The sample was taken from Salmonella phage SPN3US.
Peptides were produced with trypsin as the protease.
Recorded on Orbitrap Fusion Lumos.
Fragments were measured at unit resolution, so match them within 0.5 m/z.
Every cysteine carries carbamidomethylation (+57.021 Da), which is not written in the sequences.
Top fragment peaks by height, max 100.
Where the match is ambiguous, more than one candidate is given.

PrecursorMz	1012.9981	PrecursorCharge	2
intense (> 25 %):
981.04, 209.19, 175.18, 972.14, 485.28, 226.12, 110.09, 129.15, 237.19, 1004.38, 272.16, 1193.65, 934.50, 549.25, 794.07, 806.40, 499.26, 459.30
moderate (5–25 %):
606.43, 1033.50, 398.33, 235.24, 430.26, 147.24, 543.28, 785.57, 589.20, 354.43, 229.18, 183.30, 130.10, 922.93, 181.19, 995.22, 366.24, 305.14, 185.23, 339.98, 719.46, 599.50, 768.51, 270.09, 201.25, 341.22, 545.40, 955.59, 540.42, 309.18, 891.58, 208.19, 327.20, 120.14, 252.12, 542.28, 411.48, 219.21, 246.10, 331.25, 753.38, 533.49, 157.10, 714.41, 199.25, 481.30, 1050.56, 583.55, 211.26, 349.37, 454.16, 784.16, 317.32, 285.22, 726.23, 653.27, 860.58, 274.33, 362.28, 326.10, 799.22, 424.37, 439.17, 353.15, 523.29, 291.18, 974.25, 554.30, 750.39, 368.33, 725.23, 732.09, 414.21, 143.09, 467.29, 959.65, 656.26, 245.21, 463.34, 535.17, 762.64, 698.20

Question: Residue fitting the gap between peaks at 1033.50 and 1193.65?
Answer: With a residue mass of 160.03, cysteine (C) with carbamidomethylation matches the gap of 160.15.

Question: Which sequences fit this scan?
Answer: {"KPTATM(+15.99)ADCVQSLFGQVR": 0.98}

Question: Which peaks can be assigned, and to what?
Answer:
Imm-F	120.14
y1-H2O	157.10
y1	175.18
b2-H2O	208.19
b2-NH3	209.19
b2	226.12
y2	274.33
b3-H2O	309.18
b3	327.20
b4	398.33
y4	459.30
b5-H2O	481.30
b5	499.26
y5	606.43
y6	719.46
y7	806.40
y8	934.50
prec-H2O^2	1004.38
y9	1033.50
y10	1193.65

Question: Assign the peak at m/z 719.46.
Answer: m/z 719.46 is due to y6, that is, the last 6 residues (LFGQVR), charge 1+.

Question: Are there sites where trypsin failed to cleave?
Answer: No missed sites.